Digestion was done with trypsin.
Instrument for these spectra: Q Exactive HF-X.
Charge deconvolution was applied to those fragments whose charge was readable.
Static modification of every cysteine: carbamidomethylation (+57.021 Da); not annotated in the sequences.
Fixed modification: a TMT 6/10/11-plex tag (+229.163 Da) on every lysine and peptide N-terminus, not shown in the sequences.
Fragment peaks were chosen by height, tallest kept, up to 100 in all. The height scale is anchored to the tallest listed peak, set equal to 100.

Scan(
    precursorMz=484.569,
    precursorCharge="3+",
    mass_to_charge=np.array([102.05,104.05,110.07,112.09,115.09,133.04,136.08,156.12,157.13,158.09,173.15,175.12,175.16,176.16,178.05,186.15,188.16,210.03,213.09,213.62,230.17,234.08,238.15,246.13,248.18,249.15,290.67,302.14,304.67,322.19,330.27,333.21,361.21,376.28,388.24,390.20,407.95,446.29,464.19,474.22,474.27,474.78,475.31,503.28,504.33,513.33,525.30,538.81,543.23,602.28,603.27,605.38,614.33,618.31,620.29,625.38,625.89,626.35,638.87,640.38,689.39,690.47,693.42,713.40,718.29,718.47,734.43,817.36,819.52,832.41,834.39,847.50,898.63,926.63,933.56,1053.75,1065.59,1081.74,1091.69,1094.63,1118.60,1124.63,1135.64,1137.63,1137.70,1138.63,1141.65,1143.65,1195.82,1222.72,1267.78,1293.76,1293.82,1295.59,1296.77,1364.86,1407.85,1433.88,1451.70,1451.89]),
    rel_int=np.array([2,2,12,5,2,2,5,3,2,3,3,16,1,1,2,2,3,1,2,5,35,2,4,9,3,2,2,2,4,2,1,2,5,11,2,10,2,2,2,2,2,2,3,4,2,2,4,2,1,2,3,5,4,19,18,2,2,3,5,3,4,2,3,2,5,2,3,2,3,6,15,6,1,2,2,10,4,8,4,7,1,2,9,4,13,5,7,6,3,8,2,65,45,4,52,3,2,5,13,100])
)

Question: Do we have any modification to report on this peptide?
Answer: No.

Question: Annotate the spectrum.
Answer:
y(1) +R	175.12
y(3)(2+) +CR	246.13
y(4) +E	620.29
y(6) +VD	834.39
b(1) +C	390.20
b(2) +I	503.28
b(3) +D	618.31
b(5) +VD	832.41
y(1)-NH3	158.09
y(3)-NH3	474.22
y(4)-H2O	602.28
y(4)-NH3	603.27
y(4)-NH3(2+)	302.14
y(5)-NH3	718.29
y(6)-NH3	817.36
p	1451.70
imm. E	102.05
imm. R-NH3	112.09
imm. C(cam)	133.04
intact tag	230.17

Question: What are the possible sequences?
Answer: CIDVDECRR
Assignment confidence: 99%

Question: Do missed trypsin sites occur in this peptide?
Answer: Number missed: 1, directly after R8.

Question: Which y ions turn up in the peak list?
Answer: y1, y3, y4 and y6.